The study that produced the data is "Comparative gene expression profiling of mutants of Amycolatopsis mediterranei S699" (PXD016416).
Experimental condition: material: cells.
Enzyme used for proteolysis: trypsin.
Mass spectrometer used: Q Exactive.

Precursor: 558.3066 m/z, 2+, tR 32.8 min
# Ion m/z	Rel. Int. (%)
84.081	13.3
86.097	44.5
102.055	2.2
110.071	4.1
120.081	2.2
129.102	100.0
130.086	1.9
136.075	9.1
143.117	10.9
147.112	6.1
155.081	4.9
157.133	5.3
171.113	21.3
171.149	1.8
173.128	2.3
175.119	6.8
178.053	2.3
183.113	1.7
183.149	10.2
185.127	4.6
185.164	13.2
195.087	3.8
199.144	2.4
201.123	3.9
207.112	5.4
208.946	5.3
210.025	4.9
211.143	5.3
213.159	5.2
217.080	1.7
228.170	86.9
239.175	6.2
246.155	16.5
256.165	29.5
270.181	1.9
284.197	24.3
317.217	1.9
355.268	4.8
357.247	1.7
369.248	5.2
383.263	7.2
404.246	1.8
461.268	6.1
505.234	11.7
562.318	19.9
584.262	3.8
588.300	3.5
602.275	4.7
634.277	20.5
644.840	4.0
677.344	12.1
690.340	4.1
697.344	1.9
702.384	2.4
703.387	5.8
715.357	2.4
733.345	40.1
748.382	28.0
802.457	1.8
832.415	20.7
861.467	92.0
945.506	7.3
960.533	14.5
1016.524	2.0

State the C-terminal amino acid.
That is arginine (R).

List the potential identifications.
VALVVESGDAR
Estimated confidence: confident, 99%

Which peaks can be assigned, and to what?
86.097 = Imm-L/I | 102.055 = Imm-E | 143.117 = a2 | 171.113 = b2 | 175.119 = y1 | 246.155 = y2 | 284.197 = b3 | 355.268 = a4 | 383.263 = b4 | 505.234 = y5 | 634.277 = y6 | 733.345 = y7 | 832.415 = y8 | 945.506 = y9 | 1016.524 = y10

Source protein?
Glutamate synthase (NADPH/NADH) large chain (RAM_11740, A0A9R0NUF9), residues 665 to 675.

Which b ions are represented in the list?
b2, b3 and b4.

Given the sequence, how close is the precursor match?
The expected m/z is 558.3064, making the error +0.4 ppm.